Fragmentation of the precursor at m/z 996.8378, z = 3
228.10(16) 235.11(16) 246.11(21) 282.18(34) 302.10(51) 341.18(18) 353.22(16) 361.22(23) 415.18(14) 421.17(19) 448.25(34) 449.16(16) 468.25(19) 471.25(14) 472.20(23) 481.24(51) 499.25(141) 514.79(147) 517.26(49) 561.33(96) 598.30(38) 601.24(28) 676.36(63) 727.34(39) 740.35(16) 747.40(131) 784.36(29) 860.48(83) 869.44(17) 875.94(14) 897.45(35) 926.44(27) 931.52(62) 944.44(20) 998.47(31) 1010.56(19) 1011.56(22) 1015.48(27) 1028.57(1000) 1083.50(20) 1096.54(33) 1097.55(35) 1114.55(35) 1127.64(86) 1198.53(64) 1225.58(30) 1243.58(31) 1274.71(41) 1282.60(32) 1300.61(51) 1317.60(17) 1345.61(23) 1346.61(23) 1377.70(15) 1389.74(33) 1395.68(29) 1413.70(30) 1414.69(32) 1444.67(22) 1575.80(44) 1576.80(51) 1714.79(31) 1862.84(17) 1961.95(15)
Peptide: SGTLGTPGSWAVEGIGEDFVPAIADLSSVR (0.99)
Elemental formula: C132H206N34O45
Precursor error: +1.3 ppm
Explained intensity: 84%
Backbone bonds with an ion: 19 of 29
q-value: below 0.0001
Order not shown by the fragments: S1-T3, L4-T6, P7-W10, G16-E17, S28-R30
Peak labels:
- 228.10: b3-H2O
- 246.11: b3
- 282.18: internal PAI
- 302.10: internal GED
- 341.18: b4-H2O
- 353.22: internal PAIA
- 361.22: y3
- 415.18: internal IGED
- 448.25: y4
- 449.16: internal GEDF
- 499.25: b6-H2O
- 514.79: y10^2
- 517.26: b6
- 561.33: y5
- 598.30: internal PGSWAV
- 676.36: y6
- 740.35: b9-H2O
- 747.40: y7
- 860.48: y8
- 926.44: b10-H2O
- 931.52: y9
- 944.44: b10
- 1010.56: y10-H2O
- 1011.56: y10-H2O+i
- 1015.48: b11
- 1028.57: y10
- 1096.54: b12-H2O
- 1097.55: b12-H2O+i
- 1114.55: b12
- 1127.64: y11
- 1225.58: b13-H2O
- 1243.58: b13
- 1274.71: y12
- 1282.60: b14-H2O
- 1300.61: b14
- 1389.74: y13
- 1395.68: b15-H2O
- 1413.70: b15
- 1414.69: b15+i
- 1575.80: y15
- 1576.80: y15+i
- 1714.79: b18

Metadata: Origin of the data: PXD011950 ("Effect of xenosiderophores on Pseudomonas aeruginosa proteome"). Derived from Pseudomonas aeruginosa PAO1. The study asks how Pseudomonas aeruginosa changes its proteome when it senses siderophores made by other microbes (xenosiderophores). PAO1 was grown under iron starvation with or without different xenosiderophores, and cell lysates were analysed by shotgun proteomics in biological triplicates. The sample: strain: PAO1; material: cell lysate; medium: iron-starvation medium. Digestion of the proteins employed trypsin. Instrument = Q Exactive.